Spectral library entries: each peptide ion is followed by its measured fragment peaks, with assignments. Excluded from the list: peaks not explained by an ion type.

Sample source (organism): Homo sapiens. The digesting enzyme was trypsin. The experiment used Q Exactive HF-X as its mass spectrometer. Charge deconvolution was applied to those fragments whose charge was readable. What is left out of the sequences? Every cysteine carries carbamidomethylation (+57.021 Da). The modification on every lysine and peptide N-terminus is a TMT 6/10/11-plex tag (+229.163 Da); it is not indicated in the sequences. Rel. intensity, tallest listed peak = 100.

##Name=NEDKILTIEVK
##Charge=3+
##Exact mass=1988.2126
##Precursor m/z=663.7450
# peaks
230.171/100 <intact tag>
588.284/46 <b3>
1171.710/42 <b6>
1058.627/40 <b5>
376.277/40 <y1>
945.543/38 <b4>
1030.632/37 <a5>
1514.886/37 <b9>
1272.759/37 <b7>
604.388/34 <y3>
475.345/32 <y2>
1401.948/28 <y8>
818.521/27 <y5>
931.605/21 <y6>
1143.717/19 <a6>
717.473/18 <y4>
1254.747/17 <b7-18>
1385.845/14 <b8>
344.214/12 <b1>
1486.893/7 <a9>
1367.833/7 <b8-18>
1244.763/6 <a7>
1357.847/6 <a8>
1516.975/6 <y9>
1044.689/5 <y7>
316.218/5 <a1>
445.261/4 <a2>
1613.955/4 <b10>
473.255/4 <b2>
//
Assignment confidence: 99%

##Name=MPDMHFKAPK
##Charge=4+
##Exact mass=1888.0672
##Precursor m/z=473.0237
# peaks
230.171/100 <intact tag>
110.071/55 <H immonium>
573.292/53 <b3>
1048.694/39 <y5>
361.211/20 <b1>
901.625/20 <y4>
704.332/20 <b4>
544.367/8 <y3>
333.216/7 <a1>
120.081/7 <F immonium>
104.053/7 <M immonium>
1185.754/6 <y6>
841.391/5 <b5>
576.372/4 <int(FKA)>
642.393/4 <int(HFK)>
//
Assignment confidence: 99%